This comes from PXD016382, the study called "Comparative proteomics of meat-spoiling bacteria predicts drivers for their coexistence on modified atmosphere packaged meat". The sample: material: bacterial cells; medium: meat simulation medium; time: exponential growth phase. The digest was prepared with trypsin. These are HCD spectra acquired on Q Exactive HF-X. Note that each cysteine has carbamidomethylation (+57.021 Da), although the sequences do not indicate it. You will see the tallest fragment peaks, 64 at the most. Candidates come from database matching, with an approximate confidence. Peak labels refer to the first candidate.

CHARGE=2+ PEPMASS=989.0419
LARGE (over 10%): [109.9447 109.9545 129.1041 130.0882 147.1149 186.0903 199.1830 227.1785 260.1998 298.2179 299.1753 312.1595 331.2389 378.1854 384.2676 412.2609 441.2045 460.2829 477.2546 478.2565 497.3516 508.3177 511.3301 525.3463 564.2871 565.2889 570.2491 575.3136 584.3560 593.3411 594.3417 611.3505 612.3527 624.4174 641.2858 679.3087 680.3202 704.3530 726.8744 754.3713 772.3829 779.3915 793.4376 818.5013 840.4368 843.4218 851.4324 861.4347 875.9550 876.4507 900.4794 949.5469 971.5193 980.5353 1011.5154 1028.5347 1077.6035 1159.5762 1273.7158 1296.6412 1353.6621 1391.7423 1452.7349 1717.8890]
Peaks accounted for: 147.1149: y1 +K | 260.1998: y2 +I | 331.2389: y3 +A | 460.2829: y4 +E | 575.3136: y5 +D | 704.3530: y6 +E | 900.4794: y8 +PV | 1028.5347: y9 +Q | 1159.5762: y10 +M | 1296.6412: y11 +H | 1353.6621: y12 +G | 1452.7349: y13 +V | 726.8744: y13++ | 840.4368: y15++ +NI | 875.9550: y16++ +A | 227.1785: b2 +LI | 298.2179: b3 +A | 412.2609: b4 +N | 525.3463: b5 +I | 624.4174: b6 +V | 818.5013: b8 +GH | 949.5469: b9 +M | 1077.6035: b10 +Q | 1273.7158: b12 +PV | 1717.8890: b16 | 129.1041: y1-H2O | 130.0882: y1-NH3 | 1011.5154: y9-NH3 | 508.3177: b5-NH3 | 199.1830: a2 | 384.2676: a4 | 497.3516: a5 | 980.5353: parent-NH3++ | 186.0903: internal-AN | 299.1753: internal-IAN | 441.2045: internal-PVED | 570.2491: internal-PVEDE | 641.2858: internal-PVEDEA | 876.4507: y16++ M+1
Sequences that fit:
1) LIANIVGHMQPVEDEAIK (confident, 99%)
Modified residues: none
Theoretical neutral mass: 1976.0401 Da
Precursor error: +14.7 ppm
Share of listed intensity explained: 67%
Protein: Catalase (RAK27_11075, A0AAW9JRT4)
Protein positions: 442-459
Species: Carnobacterium maltaromaticum
Neutral mass: 1976.069 Da
Residues whose order the peaks leave open: P11-V12